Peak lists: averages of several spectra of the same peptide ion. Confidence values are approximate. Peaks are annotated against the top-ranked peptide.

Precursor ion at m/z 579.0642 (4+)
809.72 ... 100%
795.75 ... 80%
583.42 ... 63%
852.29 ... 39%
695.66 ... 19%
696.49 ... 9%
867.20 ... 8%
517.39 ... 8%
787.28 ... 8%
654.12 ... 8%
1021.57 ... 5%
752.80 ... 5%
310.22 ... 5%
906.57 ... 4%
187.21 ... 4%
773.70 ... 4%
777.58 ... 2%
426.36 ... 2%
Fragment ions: 517.39 = b4; 583.42 = y5; 654.12 = b10^2; 695.66 = b11-18^2 or y12-18^2; 696.49 = y6; 752.80 = b12^2; 777.58 = b6; 809.72 = b13^2; 1021.57 = b8
Possible identities:
1. RFNVFLEDRETPLLPPDVR | 0.90
Chemical formula: C105H165N29O30
Backbone bonds with an ion: 7 of 18
Residues the ladder does not order: R1-V4, F5-L6, E7-D8, R9-E10, T11-P12, P15-R19

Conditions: The sample derives from Zea mays. The fragmentation method was HCD. Fragment tolerance: 0.5 m/z.